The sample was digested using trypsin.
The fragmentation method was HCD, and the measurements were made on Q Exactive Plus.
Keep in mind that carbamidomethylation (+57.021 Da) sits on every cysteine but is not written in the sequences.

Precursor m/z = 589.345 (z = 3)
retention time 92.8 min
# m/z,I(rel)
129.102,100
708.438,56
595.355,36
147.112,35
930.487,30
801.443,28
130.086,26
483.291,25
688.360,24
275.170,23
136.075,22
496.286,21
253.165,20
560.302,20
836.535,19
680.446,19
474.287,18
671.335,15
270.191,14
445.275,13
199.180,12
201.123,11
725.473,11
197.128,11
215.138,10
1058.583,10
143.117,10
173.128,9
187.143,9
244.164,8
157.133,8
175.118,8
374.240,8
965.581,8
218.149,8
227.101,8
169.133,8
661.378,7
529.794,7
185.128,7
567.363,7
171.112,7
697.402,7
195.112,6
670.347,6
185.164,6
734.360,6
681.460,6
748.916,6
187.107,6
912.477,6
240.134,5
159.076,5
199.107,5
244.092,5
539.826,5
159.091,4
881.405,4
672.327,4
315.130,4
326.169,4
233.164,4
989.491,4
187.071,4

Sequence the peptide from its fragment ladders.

Precursor at m/z 589.345 and 3+, hence neutral mass 1765.013 Da.

Reading the y ions from the C-terminus, with water plus a proton (19.018) as the start:
y1 147.112: +128.094 = K
y2 218.149: +71.037 = A
y3 275.170: +57.021 = G
y4 374.240: +99.070 = V
y5 445.275: +71.035 = A
y6 560.302: +115.027 = D
y7 688.360: +128.058 = Q
y8 801.443: +113.083 = L/I
y9 930.487: +129.044 = E
y10 1058.583: +128.096 = K
Last y ion to whole peptide (MH+): 707.44 = a gap (residues unknown)

b series read N-terminus first; origin at a proton (1.007):
b2 270.191: +269.184 = a gap consistent with L/I + R
b4 496.286: +226.095 = a gap consistent with E + P
b5 595.355: +99.069 = V
b6 708.438: +113.083 = L/I
b7 836.535: +128.097 = K
b8 965.581: +129.046 = E

Partial sequence: [269.184][226.095]VLKELQDAVGAK. Mass does not tell L from I, so L stands for either.

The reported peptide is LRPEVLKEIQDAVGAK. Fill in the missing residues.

269.184 Da is LR, whose residues add up to 269.185.
226.095 Da is PE, whose residues add up to 226.095.
The whole peptide comes to 1765.010 Da, against 1765.013 measured.

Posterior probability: 99%
Ion assignments: y1 (147.11) | y2 (218.15) | y3 (275.17) | y4 (374.24) | y5 (445.28) | y6 (560.30) | y7 (688.36) | y8 (801.44) | y9 (930.49) | y10 (1058.58) | y10²⁺ (529.79) | y14²⁺ (748.92) | b2 (270.19) | b4 (496.29) | b5 (595.36) | b6 (708.44) | b7 (836.54) | b8 (965.58) | b8²⁺ (483.29) | b11²⁺ (661.38) | y1-H2O (129.10) | y1-NH3 (130.09) | y2-NH3 (201.12) | y7-H2O (670.35) | y7-NH3 (671.34) | y9-H2O (912.48) | b2-NH3 (253.17) | b3-H2O²⁺ (175.12) | b4-NH3²⁺ (240.13) | b8-H2O²⁺ (474.29) | a5 (567.36) | a6 (680.45) | int(AV-CO) (143.12) | int(DA-CO) (159.08) | int(AV) (171.11) | int(DA) (187.07) | int(PE-CO) (199.11) | int(PE) (227.10) | int(QD) (244.09) | int(QDA) (315.13) | int(PEV) (326.17)